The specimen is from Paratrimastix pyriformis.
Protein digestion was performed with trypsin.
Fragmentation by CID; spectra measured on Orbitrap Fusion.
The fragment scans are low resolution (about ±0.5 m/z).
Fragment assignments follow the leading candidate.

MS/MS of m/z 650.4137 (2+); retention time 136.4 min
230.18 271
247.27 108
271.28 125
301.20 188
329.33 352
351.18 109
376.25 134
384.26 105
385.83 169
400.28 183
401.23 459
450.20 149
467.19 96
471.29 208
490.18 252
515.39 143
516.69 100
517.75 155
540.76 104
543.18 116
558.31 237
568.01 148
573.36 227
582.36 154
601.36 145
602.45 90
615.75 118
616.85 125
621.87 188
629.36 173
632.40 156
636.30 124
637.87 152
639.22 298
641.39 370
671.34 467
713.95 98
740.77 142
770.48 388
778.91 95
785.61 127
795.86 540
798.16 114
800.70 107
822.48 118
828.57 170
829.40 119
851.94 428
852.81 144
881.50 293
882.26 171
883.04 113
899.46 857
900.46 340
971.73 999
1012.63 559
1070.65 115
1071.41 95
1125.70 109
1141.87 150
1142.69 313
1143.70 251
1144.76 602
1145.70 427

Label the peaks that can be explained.
301.20 a1+
329.33 b1+
384.26 y3-NH3+
400.28 b2+
401.23 y3+
471.29 b3+
558.31 b4+
629.36 y5+
641.39 p-H2O++
671.34 b5+
770.48 b6+
881.50 b7-H2O+
899.46 b7+
971.73 y9+
1012.63 b8+
1125.70 b9+

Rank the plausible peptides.
  (tmt)-VAASLVELLR: 0.99

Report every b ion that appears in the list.
b1, b2, b3, b4, b5, b6, b7, b8 and b9.

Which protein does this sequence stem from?
Uncharacterized protein (PAPYR_4855, A0ABQ8UMS7), residues 257 to 266.